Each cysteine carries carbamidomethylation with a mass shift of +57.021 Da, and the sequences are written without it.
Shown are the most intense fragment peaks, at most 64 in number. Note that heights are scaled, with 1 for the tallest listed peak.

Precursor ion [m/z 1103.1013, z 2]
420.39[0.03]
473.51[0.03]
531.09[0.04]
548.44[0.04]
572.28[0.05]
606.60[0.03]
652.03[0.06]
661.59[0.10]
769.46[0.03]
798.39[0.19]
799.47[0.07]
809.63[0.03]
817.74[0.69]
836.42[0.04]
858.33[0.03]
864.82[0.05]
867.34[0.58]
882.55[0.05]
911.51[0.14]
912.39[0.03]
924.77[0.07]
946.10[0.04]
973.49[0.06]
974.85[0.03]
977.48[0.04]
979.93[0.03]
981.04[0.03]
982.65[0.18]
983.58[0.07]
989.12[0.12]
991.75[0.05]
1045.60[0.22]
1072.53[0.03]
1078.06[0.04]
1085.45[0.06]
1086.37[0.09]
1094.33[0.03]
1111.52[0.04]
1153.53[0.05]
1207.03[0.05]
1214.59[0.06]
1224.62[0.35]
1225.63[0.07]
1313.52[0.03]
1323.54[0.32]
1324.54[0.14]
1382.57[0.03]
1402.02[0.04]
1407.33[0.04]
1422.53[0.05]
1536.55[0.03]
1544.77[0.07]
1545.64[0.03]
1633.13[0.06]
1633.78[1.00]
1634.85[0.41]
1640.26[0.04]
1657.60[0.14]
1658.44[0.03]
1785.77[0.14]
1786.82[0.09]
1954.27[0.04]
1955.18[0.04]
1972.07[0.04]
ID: DLEDVPNVVLEALHIQSVSK
Chance of being right: 90%
Modifications: none
Molecular formula: C97H161N25O33
Share of listed intensity explained: 79%
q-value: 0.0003
Protein's organism: Acetobacterium wieringae
Neutral mass: 2204.188 Da
Order taken from the database: E3-D4, P6-V8, S17-V18, S19-K20
Peak assignments: 420.39 = y4; 548.44 = y5; 661.59 = y6; 798.39 = y7; 911.51 = y8; 982.65 = y9; 1111.52 = y10; 1224.62 = y11; 1323.54 = y12; 1633.78 = y15; 817.74 = y15++; 867.34 = y16++; 989.12 = y18++; 1045.60 = y19++; 572.28 = b5; 882.55 = b8; 1544.77 = b14; 1657.60 = b15; 1785.77 = b16; 1972.07 = b18; 531.09 = y5-NH3; 799.47 = y7 13C; 912.39 = y8 13C; 983.58 = y9 13C; 1225.63 = y11 13C; 1324.54 = y12 13C; 1545.64 = b14 13C; 1634.85 = y15 13C; 1658.44 = b15 13C; 1786.82 = b16 13C

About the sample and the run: The study's record names Acetobacterium wieringae and Anaerotignum neopropionicum DSM 3847. Sample conditions: strain: Acetobacterium wieringae strain JM + Anaerotignum neopropionicum DSM 3847; material: cell pellet; treatment: carbon monoxide with 20 mM acetate; medium: basal medium with 1 mM formate, 0.1 g/L yeast extract, 20 mM acetate, CO/N2/CO2 (50:30:20) headspace; time: day 4; extract: SDS lysate, in-gel trypsin digest; fraction: gel slice 1. For digestion, trypsin was used. Peptides were fragmented with CID and the spectra were recorded on LTQ Orbitrap. Fragment m/z values are accurate only to about 0.5.